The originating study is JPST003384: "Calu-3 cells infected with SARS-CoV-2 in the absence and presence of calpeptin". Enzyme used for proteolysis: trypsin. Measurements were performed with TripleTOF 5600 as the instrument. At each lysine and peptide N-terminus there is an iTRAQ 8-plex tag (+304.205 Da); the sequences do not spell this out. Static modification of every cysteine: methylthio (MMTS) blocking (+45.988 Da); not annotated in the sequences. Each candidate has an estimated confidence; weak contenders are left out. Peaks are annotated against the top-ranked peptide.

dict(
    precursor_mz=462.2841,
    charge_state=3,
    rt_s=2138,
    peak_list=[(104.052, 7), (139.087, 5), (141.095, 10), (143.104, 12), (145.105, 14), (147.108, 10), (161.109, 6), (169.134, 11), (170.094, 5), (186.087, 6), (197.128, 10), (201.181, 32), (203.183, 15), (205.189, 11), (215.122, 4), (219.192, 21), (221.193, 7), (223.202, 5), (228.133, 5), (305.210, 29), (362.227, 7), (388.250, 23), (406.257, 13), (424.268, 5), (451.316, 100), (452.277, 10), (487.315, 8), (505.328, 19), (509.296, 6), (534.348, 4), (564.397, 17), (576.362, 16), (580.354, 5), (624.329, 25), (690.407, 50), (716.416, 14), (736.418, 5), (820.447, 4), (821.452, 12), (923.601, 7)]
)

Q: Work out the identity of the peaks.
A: 451.316 (y1 +K) | 564.397 (y2 +I) | 406.257 (b1 +T) | 505.328 (b2 +V) | 576.362 (b3 +A) | 690.407 (b4 +N) | 821.452 (b5 +M) | 487.315 (b2-H2O) | 186.087 (int(AN)) | 104.052 (Imm-M) | 305.210 (intact tag)

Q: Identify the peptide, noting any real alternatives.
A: TVANMIK
Conf.: firm